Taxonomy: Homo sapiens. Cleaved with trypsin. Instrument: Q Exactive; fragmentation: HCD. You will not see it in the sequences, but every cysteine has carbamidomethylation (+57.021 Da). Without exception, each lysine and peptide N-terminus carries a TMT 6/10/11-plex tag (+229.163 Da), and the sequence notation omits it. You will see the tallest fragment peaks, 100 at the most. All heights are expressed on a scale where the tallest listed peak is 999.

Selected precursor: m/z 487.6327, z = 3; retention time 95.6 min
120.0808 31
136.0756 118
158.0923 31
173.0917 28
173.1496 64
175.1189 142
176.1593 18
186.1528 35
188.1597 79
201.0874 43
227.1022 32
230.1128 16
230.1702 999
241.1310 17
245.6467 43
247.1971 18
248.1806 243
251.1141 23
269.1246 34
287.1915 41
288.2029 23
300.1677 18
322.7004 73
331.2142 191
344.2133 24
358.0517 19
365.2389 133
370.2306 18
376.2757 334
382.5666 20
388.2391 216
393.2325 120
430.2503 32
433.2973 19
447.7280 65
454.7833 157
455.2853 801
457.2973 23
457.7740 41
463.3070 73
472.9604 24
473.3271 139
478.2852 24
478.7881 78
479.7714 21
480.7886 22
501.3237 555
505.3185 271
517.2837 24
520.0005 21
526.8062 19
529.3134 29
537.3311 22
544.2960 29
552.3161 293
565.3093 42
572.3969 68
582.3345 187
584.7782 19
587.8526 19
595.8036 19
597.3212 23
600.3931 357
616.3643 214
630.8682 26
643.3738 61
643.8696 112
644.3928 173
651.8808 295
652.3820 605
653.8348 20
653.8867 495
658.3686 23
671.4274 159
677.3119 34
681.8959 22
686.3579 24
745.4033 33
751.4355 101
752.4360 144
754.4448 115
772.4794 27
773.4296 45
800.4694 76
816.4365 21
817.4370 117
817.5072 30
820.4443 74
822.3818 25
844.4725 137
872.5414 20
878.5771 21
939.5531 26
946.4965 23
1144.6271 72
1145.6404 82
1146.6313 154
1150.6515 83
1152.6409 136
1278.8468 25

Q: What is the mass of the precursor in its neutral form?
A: 1459.876 Da, i.e. (m/z − 1.00728) × 3.

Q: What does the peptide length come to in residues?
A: The peptide has 9 residues.

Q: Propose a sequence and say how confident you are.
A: GTLVAEREK, near certain

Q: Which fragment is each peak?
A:
376.28: y1
505.32: y2
331.21: y3++
480.79: y6++
537.33: y7++
587.85: y8++
287.19: b1
388.24: b2
501.32: b3
600.39: b4
671.43: b5
800.47: b6
478.79: b7++
644.39: y3-NH3
322.70: y3-NH3++
773.43: y4-NH3
844.47: y5-NH3
370.23: b2-H2O
939.55: b7-NH3
473.33: a3
572.40: a4
772.48: a6
230.17: whole tag

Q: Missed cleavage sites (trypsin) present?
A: 1, on the C-terminal side of R7.